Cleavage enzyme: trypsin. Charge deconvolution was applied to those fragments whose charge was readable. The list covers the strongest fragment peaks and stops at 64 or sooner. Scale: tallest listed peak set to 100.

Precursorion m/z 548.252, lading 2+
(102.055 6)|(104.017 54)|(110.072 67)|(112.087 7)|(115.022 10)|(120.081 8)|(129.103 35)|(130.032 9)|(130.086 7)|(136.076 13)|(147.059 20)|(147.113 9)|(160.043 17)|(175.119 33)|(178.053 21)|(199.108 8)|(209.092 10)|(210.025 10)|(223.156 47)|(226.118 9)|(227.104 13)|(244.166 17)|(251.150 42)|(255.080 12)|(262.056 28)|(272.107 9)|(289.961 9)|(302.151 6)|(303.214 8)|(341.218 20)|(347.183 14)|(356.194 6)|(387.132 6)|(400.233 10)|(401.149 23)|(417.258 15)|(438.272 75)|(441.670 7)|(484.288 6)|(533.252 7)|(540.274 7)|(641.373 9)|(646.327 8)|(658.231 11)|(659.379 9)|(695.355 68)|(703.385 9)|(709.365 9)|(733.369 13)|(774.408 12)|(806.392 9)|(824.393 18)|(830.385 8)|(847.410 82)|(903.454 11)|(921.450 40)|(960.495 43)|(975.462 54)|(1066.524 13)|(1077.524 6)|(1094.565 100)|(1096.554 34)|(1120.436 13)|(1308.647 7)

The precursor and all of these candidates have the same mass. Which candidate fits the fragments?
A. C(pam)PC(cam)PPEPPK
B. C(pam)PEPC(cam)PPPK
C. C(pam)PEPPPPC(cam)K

The answer is C(pam)PEPC(cam)PPPK, option B.

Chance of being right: 0.90
Interpreted peaks:
438.272,y4
695.355,y6
921.450,y8
129.103,y1-18
401.149,b3
147.059,a1
341.218,y3
824.393,y7
244.166,y2
658.231,b5
147.113,y1
806.392,y7-18
272.107,b2
130.086,y1-17
102.055,imm. E
387.132,EPC(cam) internal